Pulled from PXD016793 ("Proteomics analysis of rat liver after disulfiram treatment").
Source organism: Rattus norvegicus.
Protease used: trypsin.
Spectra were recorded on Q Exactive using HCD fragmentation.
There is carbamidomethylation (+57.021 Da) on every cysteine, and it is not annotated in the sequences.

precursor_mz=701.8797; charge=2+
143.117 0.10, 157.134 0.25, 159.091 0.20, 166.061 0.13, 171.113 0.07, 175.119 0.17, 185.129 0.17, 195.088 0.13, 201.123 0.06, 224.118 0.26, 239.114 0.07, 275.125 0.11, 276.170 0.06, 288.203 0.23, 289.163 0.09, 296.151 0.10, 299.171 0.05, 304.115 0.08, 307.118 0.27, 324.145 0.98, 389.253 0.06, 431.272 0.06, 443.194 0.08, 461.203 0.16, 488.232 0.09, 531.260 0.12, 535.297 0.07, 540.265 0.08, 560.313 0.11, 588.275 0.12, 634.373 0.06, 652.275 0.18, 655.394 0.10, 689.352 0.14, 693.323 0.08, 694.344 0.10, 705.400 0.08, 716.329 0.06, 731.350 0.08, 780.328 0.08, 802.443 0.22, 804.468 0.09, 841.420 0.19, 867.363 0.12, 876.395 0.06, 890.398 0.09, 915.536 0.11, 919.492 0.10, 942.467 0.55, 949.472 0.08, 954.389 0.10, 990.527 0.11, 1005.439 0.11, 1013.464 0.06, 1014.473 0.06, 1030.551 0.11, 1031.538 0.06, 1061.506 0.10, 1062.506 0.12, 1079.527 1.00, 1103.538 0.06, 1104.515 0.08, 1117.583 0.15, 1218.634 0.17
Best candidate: ALTSDILEEQRK 0.99
Modified residues: none
Formula: C59H103N17O22
Calculated mass: 1401.7464 Da
Intensity explained: 17%
Backbone bonds with an ion: 8 of 11
Marked peaks:
143.117 0.10 (?), 157.134 0.25 (a2), 159.091 0.20 (?), 166.061 0.13 (?), 171.113 0.07 (?), 175.119 0.17 (?), 185.129 0.17 (b2), 195.088 0.13 (?), 201.123 0.06 (?), 224.118 0.26 (?), 239.114 0.07 (?), 275.125 0.11 (?), 276.170 0.06 (?), 288.203 0.23 (?), 289.163 0.09 (?), 296.151 0.10 (?), 299.171 0.05 (?), 304.115 0.08 (?), 307.118 0.27 (?), 324.145 0.98 (?), 389.253 0.06 (?), 431.272 0.06 (y3), 443.194 0.08 (?), 461.203 0.16 (?), 488.232 0.09 (b5), 531.260 0.12 (?), 535.297 0.07 (?), 540.265 0.08 (?), 560.313 0.11 (y4), 588.275 0.12 (?), 634.373 0.06 (?), 652.275 0.18 (?), 655.394 0.10 (?), 689.352 0.14 (y5), 693.323 0.08 (?), 694.344 0.10 (?), 705.400 0.08 (?), 716.329 0.06 (?), 731.350 0.08 (?), 780.328 0.08 (?), 802.443 0.22 (y6), 804.468 0.09 (?), 841.420 0.19 (?), 867.363 0.12 (?), 876.395 0.06 (?), 890.398 0.09 (?), 915.536 0.11 (y7), 919.492 0.10 (?), 942.467 0.55 (?), 949.472 0.08 (?), 954.389 0.10 (?), 990.527 0.11 (?), 1005.439 0.11 (?), 1013.464 0.06 (?), 1014.473 0.06 (?), 1030.551 0.11 (y8), 1031.538 0.06 (?), 1061.506 0.10 (?), 1062.506 0.12 (?), 1079.527 1.00 (?), 1103.538 0.06 (?), 1104.515 0.08 (?), 1117.583 0.15 (y9), 1218.634 0.17 (y10)